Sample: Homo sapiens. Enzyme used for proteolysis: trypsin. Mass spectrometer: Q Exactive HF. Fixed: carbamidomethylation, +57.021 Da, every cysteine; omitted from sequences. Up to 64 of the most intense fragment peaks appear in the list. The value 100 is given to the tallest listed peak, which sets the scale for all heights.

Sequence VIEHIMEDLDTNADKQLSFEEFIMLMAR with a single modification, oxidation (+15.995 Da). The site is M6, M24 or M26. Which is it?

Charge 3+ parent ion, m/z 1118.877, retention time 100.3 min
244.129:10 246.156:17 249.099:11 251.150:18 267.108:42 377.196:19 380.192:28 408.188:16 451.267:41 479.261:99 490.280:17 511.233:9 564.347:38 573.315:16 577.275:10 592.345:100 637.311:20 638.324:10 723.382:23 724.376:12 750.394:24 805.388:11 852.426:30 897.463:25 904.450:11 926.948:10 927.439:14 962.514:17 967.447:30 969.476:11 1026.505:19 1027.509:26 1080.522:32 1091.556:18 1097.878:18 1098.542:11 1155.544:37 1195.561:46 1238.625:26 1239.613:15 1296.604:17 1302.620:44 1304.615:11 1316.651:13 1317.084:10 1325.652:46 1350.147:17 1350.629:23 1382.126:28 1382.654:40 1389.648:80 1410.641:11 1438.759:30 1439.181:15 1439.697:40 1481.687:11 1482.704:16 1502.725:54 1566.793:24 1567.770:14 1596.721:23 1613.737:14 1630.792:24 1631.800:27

The site is M24, that is, VIEHIMEDLDTNADKQLSFEEFIM(ox)LMAR. Putting the modification on M24 matches y3 at 377.196 and y4 at 490.280; putting it on M26 does not. Agreement with b10 at 1195.561, y11 at 1389.648 and y12 at 1502.725 is found for M24 but not for M6.

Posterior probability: 98%
Assignments:
y2: 246.156
y3: 377.196
y4: 490.280
y5: 637.311
y6: 750.394
y7: 897.463
y8: 1026.505
y9: 1155.544
y10: 1302.620
y11: 1389.648
y12: 1502.725
y13: 1630.792
y23++: 1382.126
b4: 479.261
b5: 592.345
b6: 723.382
b7: 852.426
b8: 967.447
b9: 1080.522
b10: 1195.561
b11: 1296.604
b12: 1410.641
b13: 1481.687
b14: 1596.721
b16++: 926.948
y5-CH4SO: 573.315
y8-CH4SO: 962.514
y9-CH4SO: 1091.556
y10-CH4SO: 1238.625
y11-CH4SO: 1325.652
y13-CH4SO: 1566.793
b23-H2O++: 1350.629
a4: 451.267
a5: 564.347
a12: 1382.654
internal DK: 244.129
internal EH-H2O: 249.099
internal HI: 251.150
internal EH: 267.108
internal IEH: 380.192
internal EHIM: 511.233
y13 isotope: 1631.800